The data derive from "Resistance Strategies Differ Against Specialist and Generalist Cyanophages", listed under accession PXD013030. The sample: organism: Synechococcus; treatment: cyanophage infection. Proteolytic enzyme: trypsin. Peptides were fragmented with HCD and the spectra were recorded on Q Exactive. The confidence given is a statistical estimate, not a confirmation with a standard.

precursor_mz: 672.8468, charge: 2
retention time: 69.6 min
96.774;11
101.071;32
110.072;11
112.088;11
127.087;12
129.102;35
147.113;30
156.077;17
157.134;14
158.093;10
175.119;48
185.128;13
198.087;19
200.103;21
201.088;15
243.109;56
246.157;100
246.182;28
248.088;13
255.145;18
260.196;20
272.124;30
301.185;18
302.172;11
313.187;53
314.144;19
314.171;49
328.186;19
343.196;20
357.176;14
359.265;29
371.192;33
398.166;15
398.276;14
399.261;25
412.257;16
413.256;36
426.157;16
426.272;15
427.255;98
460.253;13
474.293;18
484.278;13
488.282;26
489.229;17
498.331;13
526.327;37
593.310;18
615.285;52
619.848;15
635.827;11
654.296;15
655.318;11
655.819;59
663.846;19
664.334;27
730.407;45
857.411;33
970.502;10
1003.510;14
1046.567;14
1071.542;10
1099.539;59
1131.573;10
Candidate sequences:
1) [Carbamidomethyl]-RQASDIEIEAR, 80%
What each peak is: 246.157 = y_2+ | 1099.539 = b_9+ | 615.285 = b_5+ | 314.171 = internal-IEA | 175.119 = y_1+ | 730.407 = y_6+ | 857.411 = b_7+ | 101.071 = imm. Q | 664.334 = prec-NH3++ | 488.282 = y_4+ | 663.846 = prec-H2O++ | 1003.510 = y_9+ | 112.088 = imm. R-NH3 | 158.093 = y_1-NH3+ | 1131.573 = y_10+ | 1071.542 = a_9+ | 970.502 = b_8+